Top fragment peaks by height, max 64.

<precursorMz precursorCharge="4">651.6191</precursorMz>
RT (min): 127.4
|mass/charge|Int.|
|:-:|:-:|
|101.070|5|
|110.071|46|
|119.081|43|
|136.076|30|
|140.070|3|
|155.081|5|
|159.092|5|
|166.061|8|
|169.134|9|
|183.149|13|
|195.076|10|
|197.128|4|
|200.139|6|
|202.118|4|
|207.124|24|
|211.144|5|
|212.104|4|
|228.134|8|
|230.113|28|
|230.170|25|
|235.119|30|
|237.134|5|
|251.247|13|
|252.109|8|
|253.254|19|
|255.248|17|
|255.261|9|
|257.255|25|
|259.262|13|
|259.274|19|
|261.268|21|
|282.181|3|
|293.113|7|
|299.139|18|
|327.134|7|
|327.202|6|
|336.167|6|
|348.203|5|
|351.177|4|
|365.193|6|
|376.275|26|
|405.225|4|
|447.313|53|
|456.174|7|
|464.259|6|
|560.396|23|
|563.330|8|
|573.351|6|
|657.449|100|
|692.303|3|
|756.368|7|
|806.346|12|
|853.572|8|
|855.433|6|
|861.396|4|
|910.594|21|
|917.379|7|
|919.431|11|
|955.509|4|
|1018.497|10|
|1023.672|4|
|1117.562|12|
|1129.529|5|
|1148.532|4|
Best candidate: TQYYEVHNIVVPHIGPVPIAK[TMT6plex] (confidence 90%)
Chemical formula: C120[13C]4H192N29[15N]O31
Theoretical neutral mass: 2602.4474 Da
Precursor error: -0.1 ppm
Intensity explained: 65%
Bonds covered: 9 of 20
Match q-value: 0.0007
From protein: phosphoenolpyruvate carboxykinase (GTP) (MGAL_10B018446, A0A8B6CG53)
Position in protein: 18-38
Organism: Mytilus galloprovincialis
Measured neutral mass: 2602.447 Da
Assignments:
- 101.070: Imm-Q
- 110.071: Imm-H
- 136.076: Imm-Y
- 155.081: internal GP
- 169.134: internal VP-28
- 183.149: internal PI-28
- 197.128: internal VP
- 200.139: internal NI-28
- 202.118: a2
- 207.124: internal PH-28
- 211.144: internal PI
- 212.104: b2-18
- 228.134: internal NI
- 230.113: b2
- 230.170: whole tag
- 235.119: internal PH
- 237.134: internal VH
- 252.109: internal HN
- 282.181: internal PIA
- 293.113: internal YE
- 299.139: internal YY-28
- 327.134: internal YY
- 327.202: internal NIV
- 348.203: internal PHI
- 351.177: internal VHN
- 365.193: internal HNI
- 376.275: y1
- 405.225: internal PHIG
- 447.313: y2
- 456.174: internal YYE
- 464.259: internal VHNI
- 560.396: y3
- 657.449: y4
- 853.572: y6
- 910.594: y7
- 1023.672: y8
- 1148.532: b9

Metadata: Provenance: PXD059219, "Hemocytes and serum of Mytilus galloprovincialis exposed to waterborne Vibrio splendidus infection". The biological source of the sample is Mytilus galloprovincialis. Sample conditions: run type: fraction series; material: hemocytes; tmt mix: 5 control and 5 Vibrio splendidus infected pools; fraction: high pH fraction 5. Cleaved with trypsin. The instrument was LTQ Orbitrap Elite.